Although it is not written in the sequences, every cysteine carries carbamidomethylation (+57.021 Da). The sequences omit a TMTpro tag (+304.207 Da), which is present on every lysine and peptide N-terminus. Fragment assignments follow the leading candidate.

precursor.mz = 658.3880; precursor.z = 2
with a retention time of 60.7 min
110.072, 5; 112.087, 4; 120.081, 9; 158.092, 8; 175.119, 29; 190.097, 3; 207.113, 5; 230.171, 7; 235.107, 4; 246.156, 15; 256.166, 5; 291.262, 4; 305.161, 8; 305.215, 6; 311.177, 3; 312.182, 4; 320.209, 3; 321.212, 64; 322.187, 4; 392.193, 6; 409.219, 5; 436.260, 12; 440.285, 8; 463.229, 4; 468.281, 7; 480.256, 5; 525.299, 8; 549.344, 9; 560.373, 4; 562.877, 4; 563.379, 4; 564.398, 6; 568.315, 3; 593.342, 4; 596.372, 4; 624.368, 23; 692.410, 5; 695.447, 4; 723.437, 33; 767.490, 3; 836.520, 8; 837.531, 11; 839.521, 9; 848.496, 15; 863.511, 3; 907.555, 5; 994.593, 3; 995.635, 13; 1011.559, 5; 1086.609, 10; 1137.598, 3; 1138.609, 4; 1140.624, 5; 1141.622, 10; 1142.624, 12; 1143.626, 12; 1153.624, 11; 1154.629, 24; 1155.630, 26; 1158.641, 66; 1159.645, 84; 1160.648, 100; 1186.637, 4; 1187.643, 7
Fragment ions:
y(1) +R 175.119
y(2) +F 322.187
y(3) +S 409.219
y(4) +A 480.256
y(5) +I 593.342
y(6) +V 692.410
y(8) +GV 848.496
b(1) +Y 468.281
b(2) +G 525.299
b(3) +V 624.368
b(4) +V 723.437
b(5) +I 836.520
b(6) +A 907.555
b(7) +S 994.593
y(1)-NH3 158.092
y(2)-NH3 305.161
y(3)-NH3 392.193
y(4)-NH3 463.229
a(1) 440.285
a(3) 596.372
int(GVV) 256.166
R-NH3 immonium 112.087
F immonium 120.081
tag ion 305.215
Likeliest peptide: YGVVIASFR - 99%
Calculated monoisotopic mass: 1314.7621 Da
Error: -0.5 ppm
Matched intensity: 27%
Cleavages seen: 8 of 8
Taxon: Homo sapiens

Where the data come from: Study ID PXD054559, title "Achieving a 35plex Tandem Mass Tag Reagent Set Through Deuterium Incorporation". The sample was sourced from Homo sapiens. Experimental condition: material: cells. The protein sample was treated with trypsin for digestion. Fragmentation method: HCD.